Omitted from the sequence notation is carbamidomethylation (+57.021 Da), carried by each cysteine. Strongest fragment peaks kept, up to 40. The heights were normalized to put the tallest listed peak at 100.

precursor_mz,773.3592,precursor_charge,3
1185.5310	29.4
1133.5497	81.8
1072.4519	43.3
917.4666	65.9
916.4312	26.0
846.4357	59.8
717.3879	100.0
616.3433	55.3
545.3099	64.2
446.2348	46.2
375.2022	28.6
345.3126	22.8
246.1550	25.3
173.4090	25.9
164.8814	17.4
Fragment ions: 246.1550 = y2, 375.2022 = y3, 446.2348 = y4, 545.3099 = y5, 616.3433 = y6, 717.3879 = y7, 846.4357 = y8, 917.4666 = y9, 1072.4519 = b9, 1133.5497 = y11, 1185.5310 = b10
Ranked matches:
1. GAEQSYCYLLSEAETAVAEAR (very high, 99%)
Molecular formula: C98H152N26O37S; Bond coverage: 10 of 20; Protein match: ATP-dependent DNA helicase RecG (recG, A0A0D8FYG0); Protein positions: 609-629; Protein's organism: Ferrimicrobium acidiphilum; Measured neutral mass: 2317.056 Da

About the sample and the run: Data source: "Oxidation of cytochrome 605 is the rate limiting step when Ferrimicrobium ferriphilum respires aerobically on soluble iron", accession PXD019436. Sample origin: Ferrimicrobium acidiphilum DSM 19497. Recorded for this sample: strain: DSM 19497; material: cells. Digestion protease: trypsin. Run on Orbitrap Fusion, fragmented with HCD.